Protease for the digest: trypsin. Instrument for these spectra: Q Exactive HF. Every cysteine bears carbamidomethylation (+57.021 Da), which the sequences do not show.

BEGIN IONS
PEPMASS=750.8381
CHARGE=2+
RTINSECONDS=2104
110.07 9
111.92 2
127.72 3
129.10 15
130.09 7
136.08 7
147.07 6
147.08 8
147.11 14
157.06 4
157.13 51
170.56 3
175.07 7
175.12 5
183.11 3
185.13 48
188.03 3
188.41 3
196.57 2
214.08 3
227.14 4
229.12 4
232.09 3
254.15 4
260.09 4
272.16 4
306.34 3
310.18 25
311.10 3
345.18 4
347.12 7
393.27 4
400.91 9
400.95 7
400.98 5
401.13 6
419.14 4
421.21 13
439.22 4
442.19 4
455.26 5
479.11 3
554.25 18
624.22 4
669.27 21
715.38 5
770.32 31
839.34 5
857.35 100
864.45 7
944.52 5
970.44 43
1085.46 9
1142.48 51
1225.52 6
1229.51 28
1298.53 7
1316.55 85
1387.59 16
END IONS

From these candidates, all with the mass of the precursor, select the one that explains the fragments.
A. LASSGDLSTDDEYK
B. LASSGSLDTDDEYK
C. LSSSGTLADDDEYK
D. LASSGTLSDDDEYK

A
b and y ions matched: 15 for A, 13 for B, 6 for C and 12 for D.

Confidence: confident
Matched peaks: 147.11 -> y1, 310.18 -> y2, 439.22 -> y3, 554.25 -> y4, 669.27 -> y5, 770.32 -> y6, 857.35 -> y7, 970.44 -> y8, 1085.46 -> y9, 1142.48 -> y10, 1229.51 -> y11, 1316.55 -> y12, 1387.59 -> y13, 185.13 -> b2, 272.16 -> b3, 129.10 -> y1-H2O, 130.09 -> y1-NH3, 421.21 -> y3-H2O, 839.34 -> y7-H2O, 1298.53 -> y12-H2O, 254.15 -> b3-H2O, 157.13 -> a2, 147.08 -> int SS-CO, 157.06 -> int SS-H2O, 175.07 -> int SS, 214.08 -> int SSG-H2O, 229.12 -> int DL, 232.09 -> int SSG, 260.09 -> int SGD, 347.12 -> int SSGD, 419.14 -> int STDD, 136.08 -> imm(Y)